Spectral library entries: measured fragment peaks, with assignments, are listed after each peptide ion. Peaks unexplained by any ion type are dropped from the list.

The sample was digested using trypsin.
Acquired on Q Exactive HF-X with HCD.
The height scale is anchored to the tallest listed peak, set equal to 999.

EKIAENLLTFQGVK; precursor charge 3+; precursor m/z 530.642
[
102.057 96 (a1)
120.083 999 (F immonium)
129.104 252 (y1-H2O)
130.088 100 (y1-NH3)
147.115 207 (y1)
187.147 125 (int(LT-CO))
197.131 208 (int(LT-H2O))
215.142 589 (int(LT))
221.131 104 (int(TF-CO))
240.138 122 (b2-H2O)
244.096 73 (int(EN))
249.127 178 (int(TF))
276.137 54 (int(FQ))
303.207 149 (y3)
353.223 52 (b3-H2O)
357.180 54 (int(ENL))
371.233 54 (b3)
414.241 71 (y4-NH3)
424.263 45 (b4-H2O)
431.270 111 (y4)
434.206 70 (int(TFQG))
553.309 43 (b5-H2O)
578.338 242 (y5)
601.337 64 (y11-H2O(2+))
667.348 84 (b6-H2O)
668.336 123 (b6-NH3)
679.386 859 (y6)
685.359 173 (b6)
774.459 79 (y7-H2O)
780.437 85 (b7-H2O)
792.471 309 (y7)
798.446 172 (b7)
]
Match confidence: 0.99

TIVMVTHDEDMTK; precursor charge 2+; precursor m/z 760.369
[
129.104 235 (y1-H2O)
130.088 72 (y1-NH3)
147.115 211 (y1)
187.147 941 (a2)
215.142 999 (b2)
248.164 157 (y2)
314.211 596 (b3)
379.206 179 (y3)
417.258 71 (a4)
445.256 172 (b4)
488.708 76 (y8(2+))
494.234 67 (y4)
538.245 94 (y9(2+))
603.768 201 (y10(2+))
623.278 86 (y5)
653.302 470 (y11(2+))
738.305 153 (y6)
751.367 110 (precursor-H2O(2+))
875.368 221 (y7)
976.416 573 (y8)
1075.484 322 (y9)
1141.524 131 (b10)
1206.528 381 (y10)
1305.598 346 (y11)
]
Match confidence: 0.99

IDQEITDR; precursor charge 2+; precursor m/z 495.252
[
101.073 502 (Q immonium)
175.122 488 (y1)
201.126 303 (a2)
229.121 274 (b2)
290.149 116 (y2)
357.182 121 (b3)
372.193 446 (y6-H2O(2+))
391.199 633 (y3)
504.286 671 (y4)
633.329 600 (y5)
744.363 313 (y6-NH3)
761.388 656 (y6)
876.416 999 (y7)
]
Match confidence: 0.90

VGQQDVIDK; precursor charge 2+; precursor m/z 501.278
[
101.073 143 (Q immonium)
129.104 999 (a2)
130.088 84 (y1-NH3)
147.115 159 (y1)
157.099 215 (b2)
186.090 292 (int(GQ))
201.127 55 (int(ID-CO))
229.121 35 (int(ID))
244.096 85 (int(QD))
262.143 112 (y2)
285.160 44 (b3)
343.166 29 (int(QDV))
375.229 85 (y3)
414.222 110 (y7-H2O(2+))
423.227 32 (y7(2+))
443.225 43 (y8-NH3(2+))
474.299 44 (y4)
528.250 35 (b5)
589.330 103 (y5)
700.363 46 (y6-NH3)
717.388 107 (y6)
828.420 49 (y7-NH3)
845.451 46 (y7)
885.444 43 (y8-NH3)
902.471 265 (y8)
]
Match confidence: 0.90

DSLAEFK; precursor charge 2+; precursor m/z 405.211
[
102.057 11 (E immonium)
120.082 94 (F immonium)
129.104 181 (y1-H2O)
130.088 98 (y1-NH3)
147.115 243 (y1)
157.136 48 (int(LA-CO))
173.094 26 (int(AE-CO))
173.131 193 (int(SL-CO))
175.074 757 (a2)
183.115 51 (int(SL-H2O))
185.058 62 (b2-H2O)
185.131 92 (int(LA))
201.089 114 (int(AE))
201.124 49 (int(SL))
203.069 327 (b2)
249.127 12 (int(EF-CO))
276.174 86 (y2-H2O)
277.121 20 (int(EF))
288.158 14 (a3)
294.185 760 (y2)
298.143 163 (b3-H2O)
304.180 58 (y5(2+))
314.175 131 (int(LAE))
316.153 32 (b3)
347.695 13 (y6(2+))
348.159 38 (int(AEF))
387.194 18 (b4)
401.210 11 (int(SLAE))
423.229 146 (y3)
461.245 27 (int(LAEF))
476.256 21 (y4-H2O)
494.267 999 (y4)
607.353 511 (y5)
676.377 19 (y6-H2O)
694.384 67 (y6)
]
Match confidence: 0.99

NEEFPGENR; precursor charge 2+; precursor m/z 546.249
[
102.057 110 (E immonium)
120.083 99 (F immonium)
175.122 47 (y1)
216.101 259 (a2)
226.086 126 (b2-H2O)
227.069 68 (b2-NH3)
241.086 13 (int(EE-H2O))
244.096 509 (b2)
249.127 14 (int(EF-CO))
259.097 27 (int(EE))
272.138 21 (y2-NH3)
277.122 16 (int(EF))
284.127 13 (int(PGE))
286.647 143 (y5(2+))
289.166 127 (y2)
355.128 29 (b3-H2O)
356.114 87 (b3-NH3)
360.183 31 (y6(2+))
373.141 348 (b3)
418.211 17 (y3)
475.238 82 (y4)
503.186 11 (b4-NH3)
520.213 26 (b4)
554.274 14 (y5-H2O)
555.258 59 (y5-NH3)
572.287 999 (y5)
701.343 18 (y6-H2O)
702.331 25 (y6-NH3)
719.358 377 (y6)
830.386 53 (y7-H2O)
848.401 332 (y7)
977.447 14 (y8)
]
Match confidence: 0.99